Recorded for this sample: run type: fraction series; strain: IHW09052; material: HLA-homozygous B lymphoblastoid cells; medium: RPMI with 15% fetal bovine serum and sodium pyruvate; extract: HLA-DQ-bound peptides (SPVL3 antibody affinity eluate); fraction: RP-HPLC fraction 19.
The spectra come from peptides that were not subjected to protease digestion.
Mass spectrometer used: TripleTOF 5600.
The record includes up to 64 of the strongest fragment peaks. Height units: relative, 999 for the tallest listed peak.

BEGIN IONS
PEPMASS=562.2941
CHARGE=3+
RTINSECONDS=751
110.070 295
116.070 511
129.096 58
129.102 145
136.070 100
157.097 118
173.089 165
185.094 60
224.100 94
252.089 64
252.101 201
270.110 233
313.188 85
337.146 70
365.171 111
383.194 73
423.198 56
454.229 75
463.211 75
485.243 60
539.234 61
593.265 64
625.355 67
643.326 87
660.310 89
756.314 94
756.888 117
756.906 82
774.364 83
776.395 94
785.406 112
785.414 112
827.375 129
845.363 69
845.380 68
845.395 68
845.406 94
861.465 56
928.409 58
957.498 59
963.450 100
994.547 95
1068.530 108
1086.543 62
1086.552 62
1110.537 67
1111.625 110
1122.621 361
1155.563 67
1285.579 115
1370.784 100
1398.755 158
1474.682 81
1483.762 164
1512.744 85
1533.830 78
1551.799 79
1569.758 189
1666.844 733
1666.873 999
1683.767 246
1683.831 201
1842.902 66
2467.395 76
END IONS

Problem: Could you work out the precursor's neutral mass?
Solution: 1683.860 Da, from (m/z − 1.00728) × 3.

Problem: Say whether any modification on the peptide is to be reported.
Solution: The answer is no.

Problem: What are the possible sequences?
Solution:
  SPSTHYTAKIQALNGP (99%)

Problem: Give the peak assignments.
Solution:
110.070: H immonium
116.070: y1
157.097: a2
173.089: y2
185.094: b2
270.110: y3-NH3
313.188: internal-IQA
337.146: b6^2
383.194: y4-NH3
423.198: b8^2
454.229: y5-NH3
643.326: b12^2
756.314: b7-H2O
756.888: b14^2
776.395: b15-H2O^2
785.406: b15^2
827.375: b8-H2O
845.380: b8
994.547: y10-H2O
1068.530: b10-H2O
1086.552: b10
1398.755: b13
1483.762: y14-NH3
1512.744: b14
1551.799: b15-H2O

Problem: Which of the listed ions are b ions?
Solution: b2, b6, b8, b10, b12, b13, b14 and b15.

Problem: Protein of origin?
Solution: Tenascin (TNC, P24821), residues 1946 to 1961.

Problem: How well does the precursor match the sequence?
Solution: Error in ppm: +1.4 (calculated m/z 562.2933).

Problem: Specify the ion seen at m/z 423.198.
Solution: Identity of m/z 423.198: b8^2 - the first 8 residues (SPSTHYTA), charge 2+.